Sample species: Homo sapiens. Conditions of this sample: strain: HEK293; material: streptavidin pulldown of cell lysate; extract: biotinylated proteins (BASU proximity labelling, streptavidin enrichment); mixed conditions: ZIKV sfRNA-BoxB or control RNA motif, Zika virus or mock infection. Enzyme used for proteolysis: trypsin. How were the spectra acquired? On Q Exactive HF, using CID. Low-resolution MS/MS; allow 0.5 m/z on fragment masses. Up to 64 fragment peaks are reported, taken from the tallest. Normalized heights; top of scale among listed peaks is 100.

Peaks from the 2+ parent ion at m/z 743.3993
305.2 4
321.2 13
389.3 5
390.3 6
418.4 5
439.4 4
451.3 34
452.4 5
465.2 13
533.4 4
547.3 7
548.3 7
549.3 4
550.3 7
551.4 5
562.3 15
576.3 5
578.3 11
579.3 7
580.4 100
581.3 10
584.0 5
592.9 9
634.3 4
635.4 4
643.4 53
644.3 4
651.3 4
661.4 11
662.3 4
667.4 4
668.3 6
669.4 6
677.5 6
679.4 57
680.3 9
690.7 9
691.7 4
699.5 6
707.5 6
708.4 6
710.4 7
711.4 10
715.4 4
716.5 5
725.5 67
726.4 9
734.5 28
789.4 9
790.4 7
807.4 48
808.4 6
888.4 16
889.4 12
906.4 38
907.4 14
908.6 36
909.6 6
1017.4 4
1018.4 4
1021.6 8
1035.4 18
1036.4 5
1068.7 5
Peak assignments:
ion	m/z
y1 +K[TMTpro]	451.3
y2 +E	580.4
y3 +V	679.4
y4 +Q	807.4
y5 +T	908.6
y6 +L	1021.6
y7++ +Y	592.9
b3 +WDY	465.2
b4 +L	578.3
b7 +TQV	906.4
b8 +E	1035.4
y2-H2O	562.3
y3-H2O	661.4
b6-H2O	789.4
b7-H2O	888.4
b8-H2O	1017.4
a4	550.3
a5	651.3
prec-H2O++	734.5
y1 M+1	452.4
y2 M+1	581.3
y3-H2O M+1	662.3
y3 M+1	680.3
y4 M+1	808.4
b7-H2O M+1	889.4
b7 M+1	907.4
y5 M+1	909.6
b8 M+1	1036.4
Proposed peptides: {"WDYLTQVEK[TMTpro]": "99%"}
Calculated mass: 1484.7836 Da
Precursor mass error: +0.3 ppm
Bonds covered: 7 of 8
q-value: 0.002
Source protein: Calcyclin-binding protein (CACYBP, Q9HB71)
Position in protein: 163-171
Order not shown by the fragments: W1-D2